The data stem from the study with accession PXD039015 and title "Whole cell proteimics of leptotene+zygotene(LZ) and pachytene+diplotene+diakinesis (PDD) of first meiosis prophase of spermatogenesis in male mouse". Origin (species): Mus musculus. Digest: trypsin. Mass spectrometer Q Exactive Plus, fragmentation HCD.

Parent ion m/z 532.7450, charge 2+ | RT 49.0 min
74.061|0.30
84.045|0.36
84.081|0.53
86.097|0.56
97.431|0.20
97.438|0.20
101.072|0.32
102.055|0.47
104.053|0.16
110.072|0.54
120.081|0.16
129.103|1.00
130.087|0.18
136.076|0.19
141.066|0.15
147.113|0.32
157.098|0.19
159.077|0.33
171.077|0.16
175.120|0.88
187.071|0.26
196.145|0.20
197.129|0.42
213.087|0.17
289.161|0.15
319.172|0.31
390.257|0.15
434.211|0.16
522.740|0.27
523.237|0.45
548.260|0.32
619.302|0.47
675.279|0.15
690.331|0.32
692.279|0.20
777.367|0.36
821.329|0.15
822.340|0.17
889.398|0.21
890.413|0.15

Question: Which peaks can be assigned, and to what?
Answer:
| m/z | ion |
|---|---|
| 175.120 | y1 |
| 434.211 | y3 |
| 548.260 | y4 |
| 619.302 | y5 |
| 690.331 | y6 |
| 777.367 | y7 |
| 187.071 | b2 |
| 159.077 | a2 |
| 74.061 | imm. T |
| 84.045 | imm. E-H2O |
| 101.072 | imm. Q |
| 102.055 | imm. E |
| 104.053 | imm. M |

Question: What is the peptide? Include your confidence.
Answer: GETSAANMQR - near certain

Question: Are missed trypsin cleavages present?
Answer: Count: 0.

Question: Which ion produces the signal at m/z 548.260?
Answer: The ion y4 accounts for m/z 548.260: the last 4 residues (NMQR), charge 1+.

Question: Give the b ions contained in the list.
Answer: b2.

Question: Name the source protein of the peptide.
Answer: DNA ligase (Lig1, Q3U4X8), residues 10 to 19.